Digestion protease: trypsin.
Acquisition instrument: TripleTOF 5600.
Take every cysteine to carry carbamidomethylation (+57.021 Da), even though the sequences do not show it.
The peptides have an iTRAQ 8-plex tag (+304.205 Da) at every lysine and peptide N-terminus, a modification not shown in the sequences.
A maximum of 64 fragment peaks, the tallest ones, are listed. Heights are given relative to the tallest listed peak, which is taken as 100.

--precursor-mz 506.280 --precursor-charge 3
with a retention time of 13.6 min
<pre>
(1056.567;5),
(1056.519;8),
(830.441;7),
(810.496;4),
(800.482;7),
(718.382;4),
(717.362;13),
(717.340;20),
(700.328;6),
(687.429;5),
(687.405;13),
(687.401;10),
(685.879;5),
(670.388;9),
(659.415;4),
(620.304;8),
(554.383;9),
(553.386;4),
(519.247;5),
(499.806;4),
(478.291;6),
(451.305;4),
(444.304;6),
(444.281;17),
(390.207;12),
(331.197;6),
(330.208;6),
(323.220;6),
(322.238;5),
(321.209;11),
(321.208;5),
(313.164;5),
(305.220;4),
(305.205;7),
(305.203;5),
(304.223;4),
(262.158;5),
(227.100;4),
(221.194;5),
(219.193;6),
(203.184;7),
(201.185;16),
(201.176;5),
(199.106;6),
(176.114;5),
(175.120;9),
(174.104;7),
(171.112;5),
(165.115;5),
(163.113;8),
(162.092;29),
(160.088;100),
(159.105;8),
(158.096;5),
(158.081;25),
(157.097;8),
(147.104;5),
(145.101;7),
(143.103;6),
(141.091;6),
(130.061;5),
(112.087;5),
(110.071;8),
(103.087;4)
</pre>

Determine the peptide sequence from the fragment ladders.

Neutral precursor mass: 1515.818 Da, from m/z 506.280 at charge 3+.

y ladder (C-terminus first), start = water + proton (19.018):
y1 175.120: +156.102 = R
y3 390.207: +215.087 = a gap that could be N + T, or Q + S
y4 519.247: +129.040 = E
y5 620.304: +101.057 = T
y6 717.362: +97.058 = P
y7 830.441: +113.079 = L/I
y9 1056.519: +226.078 = a gap that could be E + P
The gap from the last y ion to the whole peptide (MH+) is 460.31, which corresponds to R with the terminal +304.21

b ladder, read from the N-terminal end, beginning with a proton (1.007):
b 687.405: +686.398 = a gap of unknown composition
b 800.482: +113.077 = L/I

Reading, N- to C-terminus: R[gap 226.078]LPTE[gap 215.087]R (unresolved stretches are given as masses). L is written for L/I.

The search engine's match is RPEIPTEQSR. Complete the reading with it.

PE accounts for the 226.078 gap (calc. 226.095).
QS accounts for the 215.087 gap (calc. 215.091).
The whole peptide comes to 1515.831 Da, against 1515.818 measured.

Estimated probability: 0.99
Fragment matches:
Imm-R-NH3: 112.087
y1: 175.120
y3: 390.207
b6^2: 499.806
y4: 519.247
y5: 620.304
a3: 659.415
b3-NH3: 670.388
b3: 687.405
y6-NH3: 700.328
y6: 717.362
b4: 800.482
y7: 830.441
y9: 1056.519